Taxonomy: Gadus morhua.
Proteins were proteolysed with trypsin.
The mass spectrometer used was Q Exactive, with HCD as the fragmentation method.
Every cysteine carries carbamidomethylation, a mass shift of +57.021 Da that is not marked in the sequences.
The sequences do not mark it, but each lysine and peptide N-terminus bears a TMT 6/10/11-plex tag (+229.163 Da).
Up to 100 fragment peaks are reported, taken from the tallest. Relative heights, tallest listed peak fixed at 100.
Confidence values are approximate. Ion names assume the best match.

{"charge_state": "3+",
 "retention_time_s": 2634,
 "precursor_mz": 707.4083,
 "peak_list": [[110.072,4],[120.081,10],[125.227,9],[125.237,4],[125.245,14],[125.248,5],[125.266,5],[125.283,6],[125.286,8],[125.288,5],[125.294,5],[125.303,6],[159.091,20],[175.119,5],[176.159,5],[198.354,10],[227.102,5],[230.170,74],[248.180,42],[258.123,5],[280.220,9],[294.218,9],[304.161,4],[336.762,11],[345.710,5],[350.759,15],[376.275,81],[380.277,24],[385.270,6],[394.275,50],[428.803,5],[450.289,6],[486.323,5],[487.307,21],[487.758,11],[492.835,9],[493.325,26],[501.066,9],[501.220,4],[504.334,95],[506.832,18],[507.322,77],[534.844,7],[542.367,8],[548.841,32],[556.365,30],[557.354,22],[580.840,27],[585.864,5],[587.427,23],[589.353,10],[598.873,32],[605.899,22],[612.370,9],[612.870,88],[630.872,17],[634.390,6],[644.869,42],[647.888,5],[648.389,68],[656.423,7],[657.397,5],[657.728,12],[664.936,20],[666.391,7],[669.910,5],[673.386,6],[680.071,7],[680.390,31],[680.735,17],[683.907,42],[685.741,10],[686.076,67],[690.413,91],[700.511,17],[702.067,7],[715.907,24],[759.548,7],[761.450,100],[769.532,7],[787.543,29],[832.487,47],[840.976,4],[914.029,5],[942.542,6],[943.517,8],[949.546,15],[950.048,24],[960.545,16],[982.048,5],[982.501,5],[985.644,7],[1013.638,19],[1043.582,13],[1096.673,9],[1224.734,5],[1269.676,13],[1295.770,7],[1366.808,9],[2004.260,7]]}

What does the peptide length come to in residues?
A total of 12 residues.

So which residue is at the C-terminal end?
Lysine, written K.

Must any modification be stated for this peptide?
Yes. To be listed: oxidation on M6.

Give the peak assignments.
376.275 y1; 504.334 y2; 690.413 y3; 345.710 y3^2; 761.450 y4; 832.487 y5; 960.545 y6; 587.427 b1; 294.218 b1^2; 700.511 b2; 350.759 b2^2; 787.543 b3; 394.275 b3^2; 1013.638 b5; 507.322 b5^2; 580.840 b6^2; 644.869 b7^2; 680.390 b8^2; 715.907 b9^2; 486.323 y2-H2O; 487.307 y2-NH3; 673.386 y3-NH3; 943.517 y6-NH3; 1043.582 y7-CH4SO; 1269.676 y9-CH4SO; 769.532 b3-H2O; 385.270 b3-H2O^2; 1096.673 b6-CH4SO; 1224.734 b7-CH4SO; 1295.770 b8-CH4SO; 1366.808 b9-CH4SO; 759.548 a3; 985.644 a5; 686.076 precursor-CH4SO^3; 227.102 internal-PE; 258.123 internal-AW; 159.091 immonium W; 230.170 whole tag

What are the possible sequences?
KLSPEM[Oxidation]QAAWQK - confident, 99%

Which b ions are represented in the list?
b1, b2, b3, b5, b6, b7, b8 and b9.